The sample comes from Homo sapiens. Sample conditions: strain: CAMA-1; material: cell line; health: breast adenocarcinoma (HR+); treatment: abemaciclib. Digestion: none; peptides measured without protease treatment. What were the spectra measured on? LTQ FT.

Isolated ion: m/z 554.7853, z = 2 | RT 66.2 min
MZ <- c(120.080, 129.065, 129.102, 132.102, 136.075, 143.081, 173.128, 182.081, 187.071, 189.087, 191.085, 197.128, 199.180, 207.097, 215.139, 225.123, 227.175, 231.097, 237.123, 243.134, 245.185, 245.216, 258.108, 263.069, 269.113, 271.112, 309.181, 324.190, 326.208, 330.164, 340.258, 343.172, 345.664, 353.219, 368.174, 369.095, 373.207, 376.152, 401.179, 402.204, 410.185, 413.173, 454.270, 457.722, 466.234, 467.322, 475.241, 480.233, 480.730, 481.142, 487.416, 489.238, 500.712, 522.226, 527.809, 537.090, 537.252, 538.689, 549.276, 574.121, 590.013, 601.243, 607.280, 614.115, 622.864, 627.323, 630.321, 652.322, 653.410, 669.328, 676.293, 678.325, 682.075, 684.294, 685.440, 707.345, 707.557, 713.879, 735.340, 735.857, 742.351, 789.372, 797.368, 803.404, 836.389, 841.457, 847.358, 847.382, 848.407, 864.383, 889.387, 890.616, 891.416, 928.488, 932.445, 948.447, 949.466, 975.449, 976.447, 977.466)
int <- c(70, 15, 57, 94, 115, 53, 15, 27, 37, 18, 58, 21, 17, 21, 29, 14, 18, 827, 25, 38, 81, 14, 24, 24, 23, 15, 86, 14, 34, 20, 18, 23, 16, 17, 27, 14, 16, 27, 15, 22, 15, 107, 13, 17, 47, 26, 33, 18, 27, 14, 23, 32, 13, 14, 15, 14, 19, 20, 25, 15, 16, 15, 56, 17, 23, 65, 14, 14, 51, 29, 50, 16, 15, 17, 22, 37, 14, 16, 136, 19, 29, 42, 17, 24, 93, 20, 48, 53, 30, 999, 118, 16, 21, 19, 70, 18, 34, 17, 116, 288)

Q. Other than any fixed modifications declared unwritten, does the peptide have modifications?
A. Nope.

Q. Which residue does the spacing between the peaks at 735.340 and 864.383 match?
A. Measured gap 129.043 versus residue mass 129.043: a match to glutamate (E).

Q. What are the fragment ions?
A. 132.102 is y1 +L | 245.185 is y2 +L | 187.071 is b2 +GE | 343.172 is b3 +R | 607.280 is b5 +TY | 735.340 is b6 +Q | 368.174 is b6++ | 864.383 is b7 +E | 977.466 is b8 +L | 489.238 is b8++ | 227.175 is y2-H2O | 847.358 is b7-NH3 | 480.233 is b8-H2O++ | 707.345 is a6 | 836.389 is a7 | 949.466 is a8 | 549.276 is int(RTYQ) | 136.075 is Y immonium

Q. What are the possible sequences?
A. GERTYQELL
Match probability: 0.99
Likely co-fragmented peptide: SMM(+15.99)DPNHFL (2+), giving 481.142 is b4 | 627.323 is y5 | 742.351 is y6 | 889.387 is y7